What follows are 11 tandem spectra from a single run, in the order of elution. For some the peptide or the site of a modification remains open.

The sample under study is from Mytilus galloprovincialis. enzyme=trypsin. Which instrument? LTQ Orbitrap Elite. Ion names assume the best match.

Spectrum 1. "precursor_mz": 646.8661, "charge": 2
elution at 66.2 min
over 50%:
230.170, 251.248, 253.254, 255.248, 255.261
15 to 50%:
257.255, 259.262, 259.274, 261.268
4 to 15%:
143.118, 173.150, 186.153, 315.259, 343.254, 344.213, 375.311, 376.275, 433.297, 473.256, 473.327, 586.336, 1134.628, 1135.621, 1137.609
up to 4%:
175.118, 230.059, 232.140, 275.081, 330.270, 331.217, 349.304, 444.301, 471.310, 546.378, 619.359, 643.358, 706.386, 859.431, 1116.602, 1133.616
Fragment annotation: 230.17 is whole tag, 344.21 is b1, 376.28 is y1, 433.30 is y2, 473.26 is b2, 586.34 is b3, 619.36 is y4, 706.39 is y5, 859.43 is b6
Best hit: (+229.16)-NEISADGK(+229.16) via the M+1 peak
Posterior probability: 60%
Alternatives: (+229.16)-LDQSEGGK(+229.16) via the M+1 peak (25%)
More than one sequence is compatible with the scan.

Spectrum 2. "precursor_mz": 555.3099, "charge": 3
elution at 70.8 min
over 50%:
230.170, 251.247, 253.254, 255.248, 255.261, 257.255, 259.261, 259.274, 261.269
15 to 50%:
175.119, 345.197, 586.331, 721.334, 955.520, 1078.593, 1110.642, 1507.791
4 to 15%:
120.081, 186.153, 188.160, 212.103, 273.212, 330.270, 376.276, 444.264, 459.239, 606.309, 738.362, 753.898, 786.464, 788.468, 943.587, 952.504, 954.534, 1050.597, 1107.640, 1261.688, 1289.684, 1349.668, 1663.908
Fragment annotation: 120.08 is Imm-F, 175.12 is y1, 230.17 is whole tag, 345.20 is b1, 459.24 is b2, 586.33 is y5, 606.31 is b3, 721.33 is b4, 943.59 is y6, 1050.60 is a5, 1078.59 is b5, 1261.69 is a7, 1289.68 is b7, 1663.91 is precursor
Best hit: (+229.16)-N(+0.98)NFDK(+229.16)PNTVR
Posterior probability: 85%

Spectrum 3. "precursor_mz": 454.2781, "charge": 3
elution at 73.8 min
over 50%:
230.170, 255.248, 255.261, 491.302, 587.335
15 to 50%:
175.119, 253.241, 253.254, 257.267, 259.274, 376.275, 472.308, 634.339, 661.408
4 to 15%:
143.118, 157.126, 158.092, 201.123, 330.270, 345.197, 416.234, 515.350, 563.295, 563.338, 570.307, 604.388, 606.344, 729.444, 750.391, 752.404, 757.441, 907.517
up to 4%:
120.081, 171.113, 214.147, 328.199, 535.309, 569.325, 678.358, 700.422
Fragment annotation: 230.17 is whole tag, 330.27 is a1, 376.28 is y1, 472.31 is b2, 491.30 is y2, 569.33 is b3-H2O, 570.31 is b3-NH3, 587.34 is b3, 604.39 is y3, 661.41 is y4, 700.42 is b4, 729.44 is a5, 757.44 is b5
Best hit: K(+229.16)NDLGLDK(+229.16)
Posterior probability: 90%
Alternatives: (+229.16)-KNDLGLDK(+229.16) (5%)
The doubt is over which residue is modified.

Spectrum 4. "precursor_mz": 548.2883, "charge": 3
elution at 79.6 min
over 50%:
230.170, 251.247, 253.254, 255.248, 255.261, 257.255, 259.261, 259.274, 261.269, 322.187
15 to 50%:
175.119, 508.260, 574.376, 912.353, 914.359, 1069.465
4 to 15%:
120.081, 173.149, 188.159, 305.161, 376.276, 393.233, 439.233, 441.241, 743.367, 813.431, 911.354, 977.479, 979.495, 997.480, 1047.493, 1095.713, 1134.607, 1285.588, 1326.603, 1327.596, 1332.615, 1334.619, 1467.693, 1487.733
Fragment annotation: no assignments
Best hit: unknown

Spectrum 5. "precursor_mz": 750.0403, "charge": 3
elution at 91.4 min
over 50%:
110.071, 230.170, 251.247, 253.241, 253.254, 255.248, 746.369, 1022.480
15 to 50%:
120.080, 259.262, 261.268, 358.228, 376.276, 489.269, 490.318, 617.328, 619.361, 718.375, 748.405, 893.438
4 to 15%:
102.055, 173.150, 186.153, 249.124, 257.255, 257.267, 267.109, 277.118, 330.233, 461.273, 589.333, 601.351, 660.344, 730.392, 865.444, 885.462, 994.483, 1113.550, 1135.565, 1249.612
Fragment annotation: 102.06 is Imm-E, 110.07 is Imm-H, 120.08 is Imm-F, 230.17 is whole tag, 249.12 is internal EF-CO, 267.11 is internal HE, 277.12 is internal EF, 330.23 is a1, 358.23 is b1, 376.28 is y1, 461.27 is a2, 489.27 is b2, 490.32 is y2, 589.33 is a3, 601.35 is y3-H2O, 617.33 is b3, 619.36 is y3, 718.38 is a4, 730.39 is y4-H2O, 746.37 is b4, 748.41 is y4, 865.44 is a5, 885.46 is y5, 893.44 is b5, 994.48 is a6, 1022.48 is b6, 1113.55 is y8, 1135.57 is b7, 1249.61 is b9
Best hit: (+229.16)-QMQEFEIGGNHEENK(+229.16)
Posterior probability: 75%

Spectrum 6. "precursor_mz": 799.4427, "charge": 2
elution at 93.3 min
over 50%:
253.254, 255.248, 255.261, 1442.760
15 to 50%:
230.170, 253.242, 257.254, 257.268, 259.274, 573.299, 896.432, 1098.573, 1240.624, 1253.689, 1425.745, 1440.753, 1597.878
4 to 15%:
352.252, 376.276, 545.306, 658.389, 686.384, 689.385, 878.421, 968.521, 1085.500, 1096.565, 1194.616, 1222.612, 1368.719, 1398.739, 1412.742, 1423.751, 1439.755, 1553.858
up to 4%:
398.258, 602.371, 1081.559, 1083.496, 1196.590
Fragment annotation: no assignments
Best hit: unassigned

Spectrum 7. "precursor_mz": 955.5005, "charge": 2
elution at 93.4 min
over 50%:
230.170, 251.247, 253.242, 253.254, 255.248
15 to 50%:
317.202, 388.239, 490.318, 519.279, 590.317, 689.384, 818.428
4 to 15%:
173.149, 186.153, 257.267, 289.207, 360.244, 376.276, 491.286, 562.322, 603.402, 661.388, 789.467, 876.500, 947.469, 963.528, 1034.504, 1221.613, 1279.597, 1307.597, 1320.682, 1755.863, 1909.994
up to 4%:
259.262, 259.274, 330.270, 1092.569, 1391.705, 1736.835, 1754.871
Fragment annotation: 230.17 is whole tag, 289.21 is a1, 317.20 is b1, 360.24 is a2, 376.28 is y1, 388.24 is b2, 490.32 is y2, 491.29 is a3, 519.28 is b3, 562.32 is a4, 590.32 is b4, 603.40 is y3, 661.39 is a5, 689.38 is b5, 789.47 is y5, 818.43 is b6, 876.50 is y6, 947.47 is b7, 963.53 is y7, 1034.50 is b8, 1092.57 is y8, 1221.61 is y9, 1279.60 is a11, 1307.60 is b11, 1320.68 is y10, 1909.99 is precursor
Best hit: (+229.16)-SAMAVEESSGEINK(+229.16)
Posterior probability: 75%

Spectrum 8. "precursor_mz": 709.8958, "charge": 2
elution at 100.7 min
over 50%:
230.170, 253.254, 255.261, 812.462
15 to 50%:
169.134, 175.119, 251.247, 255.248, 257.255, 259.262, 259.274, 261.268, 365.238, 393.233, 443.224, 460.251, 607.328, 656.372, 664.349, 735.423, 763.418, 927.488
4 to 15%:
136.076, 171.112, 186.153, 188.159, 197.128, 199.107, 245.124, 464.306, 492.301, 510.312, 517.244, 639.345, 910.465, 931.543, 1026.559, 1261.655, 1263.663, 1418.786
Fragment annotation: 136.08 is Imm-Y, 169.13 is internal VP-CO, 171.11 is internal PT-CO, 175.12 is y1, 197.13 is internal VP, 199.11 is internal PT, 230.17 is whole tag, 245.12 is y2-NH3, 365.24 is a1, 393.23 is b1, 443.22 is y4-NH3, 460.25 is y4, 464.31 is a2, 492.30 is b2, 607.33 is b3, 639.35 is y6-NH3, 656.37 is y6, 664.35 is b4, 735.42 is a5, 763.42 is b5, 812.46 is y8, 910.47 is y9-NH3, 927.49 is y9, 1026.56 is y10, 1418.79 is precursor
Best hit: (+229.16)-YVN(+0.98)GVPVPTSR
Posterior probability: 99%

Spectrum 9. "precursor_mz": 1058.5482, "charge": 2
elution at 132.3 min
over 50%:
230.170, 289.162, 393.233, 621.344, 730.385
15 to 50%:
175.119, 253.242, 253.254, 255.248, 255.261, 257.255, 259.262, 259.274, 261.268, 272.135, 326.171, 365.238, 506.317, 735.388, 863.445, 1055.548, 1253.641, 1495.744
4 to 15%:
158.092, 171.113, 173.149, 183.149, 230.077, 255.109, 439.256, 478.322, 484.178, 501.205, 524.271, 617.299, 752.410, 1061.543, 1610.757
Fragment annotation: 158.09 is y1-NH3, 175.12 is y1, 230.08 is internal N(+0.98)N, 230.17 is whole tag, 272.14 is y2-NH3, 289.16 is y2, 326.17 is internal PID, 365.24 is a1, 393.23 is b1, 439.26 is internal PIDI, 478.32 is a2, 501.21 is y4-NH3, 506.32 is b2, 524.27 is internal PTPID, 617.30 is y5, 621.34 is b3, 730.39 is y6, 735.39 is b4, 863.45 is b5, 1055.55 is y9, 1061.54 is b7, 1253.64 is y11, 1495.74 is y13
Best hit: (+229.16)-YIN(+0.98)NQPTPIDIVNN(+0.98)NR
Posterior probability: 98%

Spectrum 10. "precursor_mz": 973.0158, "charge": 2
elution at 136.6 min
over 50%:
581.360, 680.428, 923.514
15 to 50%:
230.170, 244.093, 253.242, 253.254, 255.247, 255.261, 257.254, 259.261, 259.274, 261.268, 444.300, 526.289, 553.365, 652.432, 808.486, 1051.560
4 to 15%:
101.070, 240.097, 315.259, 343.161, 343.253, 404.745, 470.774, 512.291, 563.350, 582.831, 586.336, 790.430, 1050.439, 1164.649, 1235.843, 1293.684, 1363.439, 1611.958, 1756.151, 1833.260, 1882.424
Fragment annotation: 101.07 is Imm-Q, 230.17 is whole tag, 244.09 is internal QD, 315.26 is a1, 343.16 is internal VQD, 343.25 is b1, 444.30 is b2, 526.29 is b7²⁺, 553.37 is a3, 563.35 is b3-H2O, 581.36 is b3, 582.83 is b8²⁺, 652.43 is a4, 680.43 is b4, 808.49 is b5, 923.51 is b6, 1051.56 is b7, 1164.65 is b8
Best hit: (+229.16)-LTHVQDQLEQTSAVF
Posterior probability: 99%

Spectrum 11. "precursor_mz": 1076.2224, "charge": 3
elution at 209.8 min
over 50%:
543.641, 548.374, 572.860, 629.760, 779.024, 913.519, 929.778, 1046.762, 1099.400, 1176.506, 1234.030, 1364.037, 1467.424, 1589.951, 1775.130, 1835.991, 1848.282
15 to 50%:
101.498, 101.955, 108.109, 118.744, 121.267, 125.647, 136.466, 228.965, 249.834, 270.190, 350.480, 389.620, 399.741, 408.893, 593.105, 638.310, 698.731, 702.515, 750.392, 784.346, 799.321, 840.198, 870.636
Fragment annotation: 1835.99 is y13
Best hit: (+229.16)-C(+57.02)PETTESQIDVNNSEAGTSK(+229.16)DQK(+229.16) via the M+1 peak
Posterior probability: 50%
Alternatives: (+229.16)-SAPVMLWRDVDM(+15.99)AILLC(+57.02)TTHFSVYR (15%)
More than one sequence is compatible with the scan.